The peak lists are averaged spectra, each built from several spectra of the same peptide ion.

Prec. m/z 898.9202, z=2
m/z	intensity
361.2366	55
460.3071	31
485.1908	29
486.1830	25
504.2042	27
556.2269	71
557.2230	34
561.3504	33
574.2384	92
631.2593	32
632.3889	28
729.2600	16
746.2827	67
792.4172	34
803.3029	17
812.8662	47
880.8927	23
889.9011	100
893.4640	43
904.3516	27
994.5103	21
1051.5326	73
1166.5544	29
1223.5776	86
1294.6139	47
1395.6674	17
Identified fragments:
361.2366: y3
460.3071: y4
485.1908: b5-H2O
556.2269: b6-H2O
557.2230: b6-H2O iso1
561.3504: y5
574.2384: b6
631.2593: b7
632.3889: y6
729.2600: b8-NH3
746.2827: b8
792.4172: y7
803.3029: b9
812.8662: y16²⁺
889.9011: prec-H2O²⁺
893.4640: y8
904.3516: b10
994.5103: y9
1051.5326: y10
1166.5544: y11
1223.5776: y12
1294.6139: y13
1395.6674: y14
ID: ATNDTAGDGTTC(+57.02)ATVLTK (high)
Mods: carbamidomethylation on C12
Chemical formula: C71H121N21O31S
Calculated mass: 1795.8258 Da
Explained intensity: 93%
Backbone bonds with an ion: 13 of 17
Residues whose order the peaks leave open: A1-T2, N3-D4, L16-K18

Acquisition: The sample material stems from Zea mays. Fragmentation was carried out by CID.